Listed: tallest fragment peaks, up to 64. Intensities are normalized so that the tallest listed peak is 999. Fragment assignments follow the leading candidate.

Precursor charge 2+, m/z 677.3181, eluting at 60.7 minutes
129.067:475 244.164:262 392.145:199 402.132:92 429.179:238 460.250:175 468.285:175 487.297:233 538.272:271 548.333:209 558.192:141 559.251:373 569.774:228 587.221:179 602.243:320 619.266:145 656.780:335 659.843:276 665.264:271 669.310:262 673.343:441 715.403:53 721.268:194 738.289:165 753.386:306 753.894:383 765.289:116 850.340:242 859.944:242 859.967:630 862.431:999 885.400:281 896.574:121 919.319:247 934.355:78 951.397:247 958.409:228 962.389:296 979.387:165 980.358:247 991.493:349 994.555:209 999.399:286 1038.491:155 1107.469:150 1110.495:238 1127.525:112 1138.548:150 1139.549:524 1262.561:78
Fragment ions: y7 = 862.43, y8 = 991.49, y2 = 244.16, b8-NH3 = 980.36, b7-H2O = 850.34, b9 = 1110.50, y9^2 = 569.77, int FED = 392.15, b6 = 721.27, y4-H2O = 468.29, b8-H2O = 979.39, y9 = 1138.55
Candidate peptides: {"TNFEDNFEIPK": "near certain"}
Modifications: none; Chemical formula: C61H88N14O21; Theoretical neutral mass: 1352.6248 Da; Precursor error: -2.4 ppm; Intensity explained: 27%; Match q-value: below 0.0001; Precursor neutral mass: 1352.622 Da

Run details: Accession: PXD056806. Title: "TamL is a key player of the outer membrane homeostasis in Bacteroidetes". The specimen is from Flavobacterium johnsoniae. The sample: medium: CYE medium. The enzyme used for digestion was trypsin. The spectra were recorded on timsTOF Pro.